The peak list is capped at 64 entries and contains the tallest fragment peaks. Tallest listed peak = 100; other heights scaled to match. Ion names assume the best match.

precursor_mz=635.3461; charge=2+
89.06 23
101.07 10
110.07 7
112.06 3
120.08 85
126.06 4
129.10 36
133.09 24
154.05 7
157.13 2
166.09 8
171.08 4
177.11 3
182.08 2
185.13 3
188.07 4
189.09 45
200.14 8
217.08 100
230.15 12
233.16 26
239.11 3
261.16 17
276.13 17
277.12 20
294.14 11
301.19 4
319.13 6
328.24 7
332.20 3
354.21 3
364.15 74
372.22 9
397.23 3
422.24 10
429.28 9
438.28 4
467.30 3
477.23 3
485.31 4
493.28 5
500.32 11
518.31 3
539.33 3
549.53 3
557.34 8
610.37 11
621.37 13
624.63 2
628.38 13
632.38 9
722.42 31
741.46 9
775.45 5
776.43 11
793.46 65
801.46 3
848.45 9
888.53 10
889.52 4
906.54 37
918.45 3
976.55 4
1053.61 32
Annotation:
| m/z | ion |
|---|---|
| 101.07 | immonium Q |
| 120.08 | immonium F |
| 157.13 | int LA-CO |
| 166.09 | y1 |
| 185.13 | int LA |
| 189.09 | a2 |
| 200.14 | int KA |
| 217.08 | b2 |
| 230.15 | int TK |
| 233.16 | int FL-CO |
| 261.16 | int FL |
| 276.13 | y2-H2O |
| 277.12 | y2-NH3 |
| 294.14 | y2 |
| 301.19 | int ATK |
| 328.24 | int KAK |
| 332.20 | int FLA |
| 364.15 | b3 |
| 372.22 | int ATKA |
| 397.23 | y7 2+ |
| 422.24 | y3 |
| 429.28 | int TKAK |
| 477.23 | b4 |
| 493.28 | y4 |
| 518.31 | y9-H2O 2+ |
| 621.37 | y5 |
| 722.42 | y6 |
| 775.45 | y7-H2O |
| 776.43 | y7-NH3 |
| 793.46 | y7 |
| 848.45 | b8 |
| 888.53 | y8-H2O |
| 889.52 | y8-NH3 |
| 906.54 | y8 |
| 976.55 | b9 |
| 1053.61 | y9 |
Rank 1: SEFLATKAKQF, probability 0.99
Elemental formula: C59H92N14O17
Calculated mass: 1268.6765 Da
Precursor mass error: +0.9 ppm
Explained intensity: 77%
Cleavages seen: 9 of 10
Organism: Homo sapiens
Observed mass: 1268.678 Da
Stretches of unproven order: S1-E2

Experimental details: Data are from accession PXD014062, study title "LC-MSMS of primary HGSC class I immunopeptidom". The sample under study is from Homo sapiens. Proteolytic digestion was not part of the sample preparation. The instrument in this experiment was Q Exactive HF.